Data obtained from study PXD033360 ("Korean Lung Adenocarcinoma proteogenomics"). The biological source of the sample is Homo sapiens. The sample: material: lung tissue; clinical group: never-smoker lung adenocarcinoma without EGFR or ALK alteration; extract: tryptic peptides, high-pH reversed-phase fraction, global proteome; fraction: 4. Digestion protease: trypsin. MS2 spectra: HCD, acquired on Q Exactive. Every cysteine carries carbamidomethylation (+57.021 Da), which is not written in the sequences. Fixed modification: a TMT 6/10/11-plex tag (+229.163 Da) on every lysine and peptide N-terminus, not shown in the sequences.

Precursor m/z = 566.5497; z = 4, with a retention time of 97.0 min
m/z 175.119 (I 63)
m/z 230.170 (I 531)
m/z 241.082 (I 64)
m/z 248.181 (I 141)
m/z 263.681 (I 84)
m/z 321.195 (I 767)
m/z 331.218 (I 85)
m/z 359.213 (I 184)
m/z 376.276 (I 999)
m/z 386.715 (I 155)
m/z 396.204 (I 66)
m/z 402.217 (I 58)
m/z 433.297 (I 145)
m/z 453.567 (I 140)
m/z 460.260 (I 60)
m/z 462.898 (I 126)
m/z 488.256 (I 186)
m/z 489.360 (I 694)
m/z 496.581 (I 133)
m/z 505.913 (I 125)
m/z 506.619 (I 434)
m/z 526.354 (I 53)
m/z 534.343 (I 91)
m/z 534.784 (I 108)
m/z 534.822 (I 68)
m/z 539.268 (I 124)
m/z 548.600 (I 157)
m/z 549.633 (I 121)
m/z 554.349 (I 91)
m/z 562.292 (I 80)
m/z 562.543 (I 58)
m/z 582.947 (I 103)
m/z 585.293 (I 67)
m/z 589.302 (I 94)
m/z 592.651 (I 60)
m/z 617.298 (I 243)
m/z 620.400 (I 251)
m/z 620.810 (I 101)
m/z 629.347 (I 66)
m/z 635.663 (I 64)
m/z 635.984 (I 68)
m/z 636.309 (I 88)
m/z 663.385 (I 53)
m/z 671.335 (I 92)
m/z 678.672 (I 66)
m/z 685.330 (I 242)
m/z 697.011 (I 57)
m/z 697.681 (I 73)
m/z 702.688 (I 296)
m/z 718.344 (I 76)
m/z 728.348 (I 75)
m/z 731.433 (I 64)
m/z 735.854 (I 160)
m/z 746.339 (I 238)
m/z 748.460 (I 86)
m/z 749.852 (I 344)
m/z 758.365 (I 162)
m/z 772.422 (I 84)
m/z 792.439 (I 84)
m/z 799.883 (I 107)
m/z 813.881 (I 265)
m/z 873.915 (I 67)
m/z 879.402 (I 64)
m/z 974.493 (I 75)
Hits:
#1 EEEEQRRAEEQMLK	99%
PTMs: only the fixed ones | Chemical formula: C88[13C]8H161N25[15N]2O33S | Calculated monoisotopic mass: 2262.1680 Da | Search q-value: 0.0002 | Protein: Eukaryotic translation initiation factor 3 subunit A (EIF3A, Q14152) | Protein positions: 811-824 | Species: Homo sapiens
Fragment annotation: 230.170 cleaved tag | 331.218 a1 | 359.213 b1 | 376.276 y1 | 396.204 b7+++ | 460.260 a2 | 462.898 b9+++ | 488.256 b2 | 489.360 y2 | 505.913 b10+++ | 506.619 y10+++ | 548.600 b11+++ | 549.633 y11+++ | 562.292 prec-NH3++++ | 562.543 prec-NH3++++ 13C | 585.293 b7-NH3++ | 589.302 a3 | 592.651 y12+++ | 617.298 b3 | 620.400 y3 | 620.810 b8-NH3++ | 635.663 y13+++ | 685.330 b9-NH3++ | 718.344 a4 | 731.433 y4-NH3 | 746.339 b4 | 748.460 y4 | 749.852 b10-NH3++ | 758.365 b10++ | 813.881 b11-NH3++ | 879.402 b12-NH3++